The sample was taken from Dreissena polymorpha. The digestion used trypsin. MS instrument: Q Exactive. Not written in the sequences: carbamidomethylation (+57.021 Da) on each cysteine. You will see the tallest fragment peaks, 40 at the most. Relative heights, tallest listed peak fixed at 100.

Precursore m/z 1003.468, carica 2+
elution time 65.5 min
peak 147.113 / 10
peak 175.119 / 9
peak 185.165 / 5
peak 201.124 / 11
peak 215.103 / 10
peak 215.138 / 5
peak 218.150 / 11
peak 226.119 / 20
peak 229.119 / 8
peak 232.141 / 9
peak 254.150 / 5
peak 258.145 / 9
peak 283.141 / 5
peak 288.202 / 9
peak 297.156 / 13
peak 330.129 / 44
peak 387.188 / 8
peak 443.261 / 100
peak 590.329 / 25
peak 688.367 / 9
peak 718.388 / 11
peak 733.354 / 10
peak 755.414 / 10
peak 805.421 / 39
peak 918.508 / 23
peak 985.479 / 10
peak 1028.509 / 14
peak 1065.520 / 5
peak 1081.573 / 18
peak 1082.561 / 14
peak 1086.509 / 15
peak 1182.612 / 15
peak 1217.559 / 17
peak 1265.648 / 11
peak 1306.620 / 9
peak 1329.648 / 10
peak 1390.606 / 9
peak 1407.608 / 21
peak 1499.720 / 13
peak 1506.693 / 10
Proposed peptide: VDDLSM(+15.99)M(+15.99)TYLSQFPQAK
Certainty: 99%
Also possible: none
Modified residues: oxidation on M6 and oxidation on M7
Molecular formula: C87H136N20O30S2
Calculated mass: 2004.9173 Da
Explained intensity: 65%
Bond coverage: 12 of 16
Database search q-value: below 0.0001
Protein: Uncharacterized protein (DPMN_118122, A0A9D4JN80)
Precursor neutral mass: 2004.921 Da
Assignments:
147.113  y1
201.124  y2-NH3
215.103  b2
218.150  y2
226.119  internal PQ
229.119  internal DL
297.156  internal PQA
330.129  b3
443.261  y4
590.329  y5
718.388  y6
805.421  y7
918.508  y8
1081.573  y9
1182.612  y10
1265.648  y11-CH4SO
1329.648  y11
1499.720  y13-CH4SO